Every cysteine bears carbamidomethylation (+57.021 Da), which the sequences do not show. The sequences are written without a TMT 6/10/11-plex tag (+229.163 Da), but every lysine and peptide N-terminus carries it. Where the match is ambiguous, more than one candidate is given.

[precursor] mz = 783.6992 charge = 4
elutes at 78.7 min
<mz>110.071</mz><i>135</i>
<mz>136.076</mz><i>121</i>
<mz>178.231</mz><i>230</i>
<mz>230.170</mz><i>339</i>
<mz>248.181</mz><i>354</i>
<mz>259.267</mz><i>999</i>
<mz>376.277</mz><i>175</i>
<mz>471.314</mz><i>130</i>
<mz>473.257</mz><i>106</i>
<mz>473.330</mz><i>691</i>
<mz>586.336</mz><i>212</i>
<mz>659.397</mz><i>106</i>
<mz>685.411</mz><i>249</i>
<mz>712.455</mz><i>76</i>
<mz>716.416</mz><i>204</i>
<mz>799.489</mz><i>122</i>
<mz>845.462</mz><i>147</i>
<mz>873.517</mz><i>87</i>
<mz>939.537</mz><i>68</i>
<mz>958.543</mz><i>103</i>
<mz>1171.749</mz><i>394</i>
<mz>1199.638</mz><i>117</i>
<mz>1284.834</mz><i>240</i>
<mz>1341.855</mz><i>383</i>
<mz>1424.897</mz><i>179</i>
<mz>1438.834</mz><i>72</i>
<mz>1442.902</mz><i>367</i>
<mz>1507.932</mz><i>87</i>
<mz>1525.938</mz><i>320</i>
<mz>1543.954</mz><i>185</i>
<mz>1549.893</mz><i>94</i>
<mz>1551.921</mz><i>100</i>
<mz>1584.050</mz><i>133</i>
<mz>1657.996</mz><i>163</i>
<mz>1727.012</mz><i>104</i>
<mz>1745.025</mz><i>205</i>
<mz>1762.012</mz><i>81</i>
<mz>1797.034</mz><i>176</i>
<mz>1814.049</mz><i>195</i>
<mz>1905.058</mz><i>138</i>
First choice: SKVIGIDLGTTNSCVAVLEGGEPK 99%
Modified residues: only the fixed ones; Molecular formula: C128[13C]12H238N31[15N]3O43S; Precursor error: +5.1 ppm; Share of listed intensity explained: 53%; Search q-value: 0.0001; Stretches of unproven order: S1-D7, V15-V17, G21-E22
Assignments:
<mz>110.071</mz><i>135</i> unknown
<mz>136.076</mz><i>121</i> unknown
<mz>178.231</mz><i>230</i> unknown
<mz>230.170</mz><i>339</i> whole tag
<mz>248.181</mz><i>354</i> unknown
<mz>259.267</mz><i>999</i> unknown
<mz>376.277</mz><i>175</i> y1
<mz>471.314</mz><i>130</i> unknown
<mz>473.257</mz><i>106</i> unknown
<mz>473.330</mz><i>691</i> y2
<mz>586.336</mz><i>212</i> unknown
<mz>659.397</mz><i>106</i> y4
<mz>685.411</mz><i>249</i> unknown
<mz>712.455</mz><i>76</i> unknown
<mz>716.416</mz><i>204</i> y5
<mz>799.489</mz><i>122</i> unknown
<mz>845.462</mz><i>147</i> y6
<mz>873.517</mz><i>87</i> unknown
<mz>939.537</mz><i>68</i> unknown
<mz>958.543</mz><i>103</i> y7
<mz>1171.749</mz><i>394</i> b7
<mz>1199.638</mz><i>117</i> unknown
<mz>1284.834</mz><i>240</i> b8
<mz>1341.855</mz><i>383</i> b9
<mz>1424.897</mz><i>179</i> b10-18
<mz>1438.834</mz><i>72</i> unknown
<mz>1442.902</mz><i>367</i> b10
<mz>1507.932</mz><i>87</i> unknown
<mz>1525.938</mz><i>320</i> b11-18
<mz>1543.954</mz><i>185</i> b11
<mz>1549.893</mz><i>94</i> unknown
<mz>1551.921</mz><i>100</i> unknown
<mz>1584.050</mz><i>133</i> unknown
<mz>1657.996</mz><i>163</i> b12
<mz>1727.012</mz><i>104</i> b13-18
<mz>1745.025</mz><i>205</i> b13
<mz>1762.012</mz><i>81</i> unknown
<mz>1797.034</mz><i>176</i> unknown
<mz>1814.049</mz><i>195</i> unknown
<mz>1905.058</mz><i>138</i> b14

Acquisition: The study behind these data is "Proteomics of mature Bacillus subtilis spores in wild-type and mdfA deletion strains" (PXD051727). The analysed material came from Bacillus subtilis PY79. Experimental condition: strain: PY79; material: mature spores; extract: high pH reversed-phase peptide fraction; fraction: 5. The peptides come from proteins digested with trypsin. Mass spectrometer: Orbitrap Fusion.